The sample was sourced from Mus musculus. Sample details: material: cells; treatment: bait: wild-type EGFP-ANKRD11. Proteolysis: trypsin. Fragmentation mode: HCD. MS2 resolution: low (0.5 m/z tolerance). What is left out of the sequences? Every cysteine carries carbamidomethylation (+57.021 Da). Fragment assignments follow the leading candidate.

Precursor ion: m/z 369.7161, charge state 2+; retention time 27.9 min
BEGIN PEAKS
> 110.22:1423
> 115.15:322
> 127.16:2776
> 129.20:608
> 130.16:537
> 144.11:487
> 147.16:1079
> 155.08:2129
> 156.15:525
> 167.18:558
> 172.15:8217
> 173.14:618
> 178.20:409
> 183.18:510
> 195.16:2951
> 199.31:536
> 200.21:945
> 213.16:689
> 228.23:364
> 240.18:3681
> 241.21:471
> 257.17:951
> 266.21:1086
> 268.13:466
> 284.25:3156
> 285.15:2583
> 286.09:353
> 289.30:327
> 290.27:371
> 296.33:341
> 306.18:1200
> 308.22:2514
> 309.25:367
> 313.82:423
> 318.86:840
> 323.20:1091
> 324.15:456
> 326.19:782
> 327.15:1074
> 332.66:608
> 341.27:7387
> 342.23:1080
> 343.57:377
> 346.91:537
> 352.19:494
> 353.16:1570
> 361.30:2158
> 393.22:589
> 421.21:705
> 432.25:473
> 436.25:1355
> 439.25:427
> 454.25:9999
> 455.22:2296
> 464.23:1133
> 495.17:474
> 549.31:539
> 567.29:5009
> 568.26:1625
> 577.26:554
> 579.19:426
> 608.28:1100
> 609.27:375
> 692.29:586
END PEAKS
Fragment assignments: immonium H 110.22, y1-18 129.20, a2 144.11, y1 147.16, b2-17 155.08, b2 172.15, a3 257.17, y2-18 266.21, b3-17 268.13, y2 284.25, y3-18 323.20, y3 341.27, y4 454.25, y5 567.29, y5 13C 568.26
Best match: GNILGHK (confident, 99%)
Modified residues: none
Precursor mass error: -1.0 ppm
Matched intensity: 50%
Cleavages seen: 5 of 6
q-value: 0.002
Cleavage: one end was not made by the enzyme
Order not fixed by the main ion series: G1-N2